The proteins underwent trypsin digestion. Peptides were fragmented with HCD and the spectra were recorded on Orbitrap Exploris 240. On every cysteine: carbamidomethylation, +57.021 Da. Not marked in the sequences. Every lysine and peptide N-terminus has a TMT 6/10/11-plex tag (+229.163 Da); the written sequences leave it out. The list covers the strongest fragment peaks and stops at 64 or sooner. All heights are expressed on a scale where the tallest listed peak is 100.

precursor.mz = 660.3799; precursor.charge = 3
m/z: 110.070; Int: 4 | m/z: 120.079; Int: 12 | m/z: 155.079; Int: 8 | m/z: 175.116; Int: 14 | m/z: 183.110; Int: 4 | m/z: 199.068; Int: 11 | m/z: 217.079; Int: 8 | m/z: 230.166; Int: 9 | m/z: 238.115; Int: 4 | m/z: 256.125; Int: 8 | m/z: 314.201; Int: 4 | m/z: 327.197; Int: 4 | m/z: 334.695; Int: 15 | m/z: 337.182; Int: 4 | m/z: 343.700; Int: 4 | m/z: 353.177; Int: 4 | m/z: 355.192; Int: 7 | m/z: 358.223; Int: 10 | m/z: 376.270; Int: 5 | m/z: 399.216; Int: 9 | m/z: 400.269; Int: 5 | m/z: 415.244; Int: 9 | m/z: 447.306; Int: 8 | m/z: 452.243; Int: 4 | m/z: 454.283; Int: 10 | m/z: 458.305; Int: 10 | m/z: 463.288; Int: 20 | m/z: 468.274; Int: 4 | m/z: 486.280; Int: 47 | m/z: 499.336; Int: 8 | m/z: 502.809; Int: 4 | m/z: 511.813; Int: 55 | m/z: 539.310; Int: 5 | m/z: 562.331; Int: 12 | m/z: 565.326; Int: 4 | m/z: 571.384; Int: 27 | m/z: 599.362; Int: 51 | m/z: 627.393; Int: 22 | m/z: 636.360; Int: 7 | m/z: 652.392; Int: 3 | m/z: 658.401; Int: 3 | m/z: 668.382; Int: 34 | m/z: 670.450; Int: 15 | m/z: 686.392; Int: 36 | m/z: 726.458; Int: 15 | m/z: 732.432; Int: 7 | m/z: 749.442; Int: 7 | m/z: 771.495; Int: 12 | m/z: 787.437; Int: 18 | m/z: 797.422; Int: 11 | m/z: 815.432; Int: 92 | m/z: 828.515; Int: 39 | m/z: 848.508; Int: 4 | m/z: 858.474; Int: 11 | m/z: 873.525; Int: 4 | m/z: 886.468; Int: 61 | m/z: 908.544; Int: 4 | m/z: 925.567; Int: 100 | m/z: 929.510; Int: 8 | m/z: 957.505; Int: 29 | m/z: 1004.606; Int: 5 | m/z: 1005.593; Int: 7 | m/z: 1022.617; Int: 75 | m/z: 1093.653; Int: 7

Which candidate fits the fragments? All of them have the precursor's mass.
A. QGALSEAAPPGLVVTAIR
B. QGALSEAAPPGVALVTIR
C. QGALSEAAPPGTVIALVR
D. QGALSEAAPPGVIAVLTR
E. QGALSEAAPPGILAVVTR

It's C: QGALSEAAPPGTVIALVR. b and y ions that find a matching peak: 16 for A, 16 for B, 19 for C, 16 for D and 16 for E.

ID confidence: very high
Annotated peaks: 175.116 -> y1; 458.305 -> y4; 571.384 -> y5; 670.450 -> y6; 771.495 -> y7; 828.515 -> y8; 925.567 -> y9; 463.288 -> y9²⁺; 1022.617 -> y10; 511.813 -> y10²⁺; 1093.653 -> y11; 358.223 -> b1; 415.244 -> b2; 486.280 -> b3; 599.362 -> b4; 686.392 -> b5; 815.432 -> b6; 886.468 -> b7; 957.505 -> b8; 908.544 -> y9-NH3; 454.283 -> y9-H2O²⁺; 1004.606 -> y10-H2O; 1005.593 -> y10-NH3; 502.809 -> y10-H2O²⁺; 468.274 -> b3-H2O; 668.382 -> b5-H2O; 797.422 -> b6-H2O; 658.401 -> a5; 787.437 -> a6; 858.474 -> a7; 929.510 -> a8; 155.079 -> int PG; 199.068 -> int SE-H2O; 217.079 -> int SE; 238.115 -> int PGT-H2O; 256.125 -> int PGT; 314.201 -> int TVI; 337.182 -> int AAPP; 353.177 -> int PPGT; 355.192 -> int PGTV; 452.243 -> int PPGTV; 539.310 -> int PGTVIA; 565.326 -> int PPGTVI; 230.166 -> tag ion